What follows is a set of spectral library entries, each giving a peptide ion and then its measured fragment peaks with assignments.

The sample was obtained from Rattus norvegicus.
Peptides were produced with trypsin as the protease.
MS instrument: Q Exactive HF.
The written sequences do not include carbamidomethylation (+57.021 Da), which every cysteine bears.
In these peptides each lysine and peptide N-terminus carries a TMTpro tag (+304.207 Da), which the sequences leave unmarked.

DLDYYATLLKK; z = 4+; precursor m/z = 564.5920
110.071 0.25
119.049 0.04
120.081 0.08
136.076 1.00 <imm Y>
187.144 0.03
230.170 0.07
232.177 0.03
233.180 0.05
253.093 0.03
305.214 0.09 <whole tag>
318.145 0.03
323.225 0.12
348.257 0.05
368.120 0.04
388.288 0.07
404.283 0.03 <y(5)+++>
420.241 0.07 <b(1)+>
451.320 0.26 <y(1)+>
461.304 0.04
498.356 0.03
533.326 0.05 <b(2)+>
546.394 0.03 <internal LK>
647.350 0.03
648.352 0.63 <b(3)+>
723.485 0.05
725.495 0.04
727.500 0.03
783.421 0.09 <a(4)+>
810.414 0.03
811.416 0.73 <b(4)+>
836.572 0.15
866.559 0.06
883.622 0.22 <y(2)+>
932.588 0.03
949.657 0.07
951.648 0.08
967.435 0.03
967.556 0.03
974.479 0.14 <b(5)+>
979.643 0.19
996.707 0.33 <y(3)+>
1045.517 0.06 <b(6)+>
1050.704 0.15
1064.732 0.09
1068.651 0.03
1092.727 0.45
1103.729 0.04
1109.791 0.14 <y(4)+>
1121.741 0.12
1128.554 0.07 <b(7)-H2O+>
1146.564 0.03 <b(7)+>
1201.791 0.03
1210.838 0.22 <y(5)+>
1229.787 0.07
1263.864 0.08 <y(6)-H2O+>
1281.875 0.17 <y(6)+>
1299.705 0.06
1302.714 0.06
1344.813 0.14
1459.840 0.34
1476.867 0.04
1528.861 0.14
1591.874 0.10
1619.870 0.04
Conf.: 99%

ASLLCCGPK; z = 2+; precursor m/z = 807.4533
179.169 0.01
230.170 0.08
232.177 0.02
233.180 0.07
305.214 0.08 <whole tag>
323.225 0.01
348.257 0.05 <a(1)+>
376.252 0.16 <b(1)+>
388.234 0.01
388.288 0.03
435.288 0.01 <a(2)+>
451.319 0.05 <y(1)+>
463.284 0.15 <b(2)+>
548.373 0.23 <y(2)+>
558.356 0.03 <b(3)-H2O+>
576.367 0.19 <b(3)+>
605.394 0.20 <y(3)+>
661.457 0.03 <a(4)+>
689.451 0.19 <b(4)+>
758.473 0.02
765.320 0.03
765.423 0.14 <y(4)+>
769.331 0.03
821.487 0.02 <a(5)+>
822.488 0.03
834.445 0.01
849.481 0.05 <b(5)+>
850.483 0.08
883.415 0.01
909.426 0.02
919.506 0.03
925.455 0.05 <y(5)+>
926.455 0.18
935.447 0.01
976.528 0.02
981.516 0.01
982.518 0.05
1010.513 0.09
1039.541 0.14
1067.535 0.10
1079.518 0.03
1083.534 0.04
1150.554 0.02
1152.630 0.05
1182.598 0.03
1222.593 0.03
1229.611 0.02
1239.656 0.12
1293.630 0.02
1300.650 0.02
1303.657 0.01
1310.694 0.08
1382.729 0.07
1385.738 0.05
1425.746 0.02
1428.754 0.01
1436.757 0.02
1437.746 0.04
1440.760 0.05
1454.764 0.94
1458.777 0.58
1482.753 0.01
1596.890 0.03
1614.900 1.00
Conf.: 99%

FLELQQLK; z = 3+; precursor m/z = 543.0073
110.071 0.05
120.081 0.03 <imm F>
146.092 0.02
197.128 0.07
214.155 0.02 <internal LQ-CO>
225.123 0.03 <internal LE-H2O>
230.170 0.03
232.177 0.01
233.180 0.02
239.114 0.03
240.098 0.05
242.150 0.06 <internal LQ>
243.134 0.02 <internal LE>
257.124 0.03 <internal QQ>
305.214 0.05 <whole tag>
308.160 0.02
347.708 0.01
353.182 0.02
388.288 0.02
393.246 0.02
401.759 0.03
424.288 0.04 <a(1)+>
447.289 0.02
450.317 0.02
451.278 0.01
451.320 0.51 <y(1)+>
452.283 0.24 <b(1)+>
537.372 0.03 <a(2)+>
546.357 0.02
563.401 0.01
564.366 0.02
564.403 0.27 <y(2)+>
565.367 0.27 <b(2)+>
617.393 0.02
635.351 0.02
666.414 0.08 <a(3)+>
674.452 0.07 <y(3)-H2O+>
675.435 0.08 <y(3)-NH3+>
689.435 0.01
692.462 0.12 <y(3)+>
693.407 0.05
694.409 1.00 <b(3)+>
749.437 0.01
761.487 0.01
779.498 0.04 <a(4)+>
786.467 0.04
789.482 0.01 <b(4)-H2O+>
803.494 0.05 <y(4)-NH3+>
807.493 0.25 <b(4)+>
820.519 0.01 <y(4)+>
824.519 0.03
878.479 0.01
907.556 0.02 <a(5)+>
935.551 0.09 <b(5)+>
982.582 0.01
1015.537 0.02
1053.619 0.03
1063.611 0.02 <b(6)+>
1152.688 0.01
Conf.: 99%

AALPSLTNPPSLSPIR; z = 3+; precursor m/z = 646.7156
110.071 0.25
120.081 0.32
136.076 0.15
159.092 0.12
167.081 0.09 <internal PS-H2O>
175.119 0.12 <y(1)+>
183.149 0.12 <internal LP-CO>
185.092 0.06 <internal PS>
211.144 0.09 <internal LP>
230.170 0.06
232.140 0.06
305.214 0.10 <whole tag>
323.225 0.13
348.256 0.13 <a(1)+>
376.251 0.08 <b(1)+>
381.213 0.08
385.255 0.05 <y(3)+>
418.298 0.08
420.241 0.19
440.283 0.04
442.276 0.05
447.289 0.27 <b(2)+>
451.320 0.23
472.288 0.07 <y(4)+>
505.330 0.09
532.378 0.07 <a(3)+>
533.325 0.33
548.336 0.06
559.370 0.05
560.372 0.77 <b(3)+>
603.380 0.08
614.383 0.08
618.413 0.07
632.392 0.15
672.404 0.10 <y(6)+>
726.447 0.22 <b(5)-H2O+>
735.421 0.06
744.457 0.25 <b(5)+>
769.456 0.55 <y(7)+>
783.374 0.06
848.503 0.06 <y(8)-H2O+>
849.485 0.08 <y(8)-NH3+>
857.542 0.04 <b(6)+>
866.509 1.00 <y(8)+>
935.532 0.05
940.578 0.06 <b(7)-H2O+>
958.590 0.04 <b(7)+>
969.437 0.13
980.552 0.16 <y(9)+>
1066.638 0.09
1081.600 0.08 <y(10)+>
1082.521 0.12
1195.605 0.04
1279.751 0.06
1291.716 0.12
1363.731 0.05
1426.818 0.07
1462.839 0.05
1518.857 0.09
1776.814 0.08
1777.068 0.07
1779.823 0.09
1936.209 0.25
1936.944 0.10
Conf.: 99%